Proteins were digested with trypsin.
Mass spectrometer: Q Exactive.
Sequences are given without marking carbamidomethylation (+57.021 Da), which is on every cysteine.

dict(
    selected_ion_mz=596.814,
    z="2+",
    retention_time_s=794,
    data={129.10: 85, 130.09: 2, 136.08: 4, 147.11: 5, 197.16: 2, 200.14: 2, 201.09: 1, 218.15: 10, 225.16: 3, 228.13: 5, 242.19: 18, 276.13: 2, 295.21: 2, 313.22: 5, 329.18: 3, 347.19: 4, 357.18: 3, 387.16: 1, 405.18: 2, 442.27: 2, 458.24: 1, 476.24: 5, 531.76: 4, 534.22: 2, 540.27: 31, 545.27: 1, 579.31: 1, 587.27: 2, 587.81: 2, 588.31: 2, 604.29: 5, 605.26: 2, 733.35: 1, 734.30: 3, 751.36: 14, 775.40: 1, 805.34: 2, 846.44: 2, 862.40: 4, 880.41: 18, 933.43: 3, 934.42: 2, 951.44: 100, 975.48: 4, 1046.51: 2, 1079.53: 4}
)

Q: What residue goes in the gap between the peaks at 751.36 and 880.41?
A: The separation is 129.05, consistent with glutamate (E) at residue mass 129.04.

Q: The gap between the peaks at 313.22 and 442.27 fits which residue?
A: The two peaks differ by 129.05; this matches glutamate (E), residue mass 129.04.

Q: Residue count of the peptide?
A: It contains 10 residues.

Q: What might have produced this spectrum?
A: LKAEFQEEAK (confident, 99%)

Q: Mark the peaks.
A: 147.11 -> y1, 218.15 -> y2, 347.19 -> y3, 476.24 -> y4, 604.29 -> y5, 751.36 -> y6, 880.41 -> y7, 951.44 -> y8, 1079.53 -> y9, 540.27 -> y9^2, 242.19 -> b2, 313.22 -> b3, 442.27 -> b4, 846.44 -> b7, 975.48 -> b8, 1046.51 -> b9, 129.10 -> y1-H2O, 130.09 -> y1-NH3, 200.14 -> y2-H2O, 329.18 -> y3-H2O, 587.27 -> y5-NH3, 733.35 -> y6-H2O, 862.40 -> y7-H2O, 933.43 -> y8-H2O, 934.42 -> y8-NH3, 531.76 -> y9-NH3^2, 225.16 -> b2-NH3, 295.21 -> b3-H2O, 587.81 -> prec-H2O^2, 201.09 -> AE internal, 276.13 -> FQ internal, 405.18 -> EFQ internal, 534.22 -> EFQE internal, 588.31 -> prec-H2O^2 iso1

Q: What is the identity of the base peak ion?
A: The peak at m/z 951.44 is the ion y8, which here means the last 8 residues (AEFQEEAK), charge 1+.

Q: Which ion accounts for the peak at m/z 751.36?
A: That peak, m/z 751.36, is y6: the last 6 residues (FQEEAK), charge 1+.

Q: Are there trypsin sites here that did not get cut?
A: Yes: after K2 (1 in all).

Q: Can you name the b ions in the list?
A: b2, b3, b4, b7, b8 and b9.